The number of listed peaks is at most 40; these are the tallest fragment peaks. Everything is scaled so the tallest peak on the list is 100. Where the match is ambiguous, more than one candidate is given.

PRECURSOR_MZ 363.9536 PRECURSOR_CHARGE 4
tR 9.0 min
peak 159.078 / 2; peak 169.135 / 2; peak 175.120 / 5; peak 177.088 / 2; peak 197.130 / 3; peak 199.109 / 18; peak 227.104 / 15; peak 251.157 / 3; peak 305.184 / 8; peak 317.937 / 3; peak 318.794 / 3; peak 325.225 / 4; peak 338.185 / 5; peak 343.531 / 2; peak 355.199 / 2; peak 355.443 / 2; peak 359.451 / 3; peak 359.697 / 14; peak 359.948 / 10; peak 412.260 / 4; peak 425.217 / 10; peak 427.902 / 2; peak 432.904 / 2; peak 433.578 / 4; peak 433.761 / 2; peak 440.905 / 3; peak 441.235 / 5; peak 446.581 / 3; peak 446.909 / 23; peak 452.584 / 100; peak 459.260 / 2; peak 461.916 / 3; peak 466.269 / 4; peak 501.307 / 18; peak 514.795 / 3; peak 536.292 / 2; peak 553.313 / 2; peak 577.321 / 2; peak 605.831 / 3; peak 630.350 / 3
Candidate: PGARARYQKSYR
Posterior probability: 99%
Runners-up: none close
Chemical formula: C63H101N23O17
Theoretical neutral mass: 1451.7746 Da
Precursor error: +7.4 ppm
Explained intensity: 56%
Bond coverage: 8 of 11
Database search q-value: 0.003
Assignments:
ion	m/z
y1	175.120
y2	338.185
y3	425.217
y4	553.313
y8^2	536.292
y10^3	433.578
y11^3	452.584
b6^2	305.184
b9^2	514.795
b9^3	343.531
y9-NH3^2	605.831
parent-H2O^4	359.451
parent-NH3^4	359.697
parent-NH3^4 13C	359.948

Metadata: Sample source (organism): Homo sapiens. Experimental condition: strain: Karpas-1106P; material: cells (cell line); health: primary mediastinal large B-cell lymphoma; extract: HLA class-I bound peptides (W6/32 immunopurification). The analysis was done without digesting the sample with a protease. Fragmentation was carried out by HCD, with Q Exactive as the instrument.